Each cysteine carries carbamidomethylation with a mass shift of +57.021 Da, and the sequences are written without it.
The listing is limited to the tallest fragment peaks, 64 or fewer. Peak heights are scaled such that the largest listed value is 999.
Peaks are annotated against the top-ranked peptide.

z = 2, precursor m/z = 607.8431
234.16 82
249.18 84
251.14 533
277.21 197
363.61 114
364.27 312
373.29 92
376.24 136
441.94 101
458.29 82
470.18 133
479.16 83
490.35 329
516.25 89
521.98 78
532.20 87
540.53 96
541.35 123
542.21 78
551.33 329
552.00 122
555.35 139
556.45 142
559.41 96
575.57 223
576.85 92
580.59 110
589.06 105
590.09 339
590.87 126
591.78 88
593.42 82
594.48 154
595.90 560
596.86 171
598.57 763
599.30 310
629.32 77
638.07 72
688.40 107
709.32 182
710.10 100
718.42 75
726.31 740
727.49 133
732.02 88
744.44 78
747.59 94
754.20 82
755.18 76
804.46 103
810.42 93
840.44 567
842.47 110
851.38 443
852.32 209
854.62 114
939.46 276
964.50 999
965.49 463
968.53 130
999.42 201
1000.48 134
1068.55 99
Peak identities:
  251.14 b2
  364.27 b3
  373.29 y3
  470.18 y4-H2O
  541.35 y5-H2O
  551.33 y9++
  559.41 y5
  598.57 p-H2O++
  638.07 b5-H2O
  688.40 y6
  709.32 b6-H2O
  842.47 b7
  851.38 y7
  852.32 y7 13C
  964.50 y8
  965.49 y8 13C
  1068.55 b9
Interpretation: LHIYEADLLK [99%]
Mods: none | Elemental formula: C57H91N13O16 | Calculated monoisotopic mass: 1213.6707 Da | Mass error: +0.8 ppm | Intensity explained: 40% | Cleavages seen: 7 of 9 | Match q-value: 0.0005 | Protein match: NAD-dependent epimerase/dehydratase domain-containing protein (KP509_32G062900, A0A8T2QU51) | Protein positions: 53-62 | Protein's organism: Ceratopteris richardii | Observed mass: 1213.672 Da | Stretches of unproven order: A6-D7

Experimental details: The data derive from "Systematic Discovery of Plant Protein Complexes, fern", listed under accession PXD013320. Sample from Ceratopteris richardii. Sample details: run type: fraction series; material: frond extract; extract: native extract, size exclusion chromatography. Proteolytic enzyme: trypsin. The spectra were recorded on Orbitrap Fusion. MS2 resolution: low (0.5 m/z tolerance).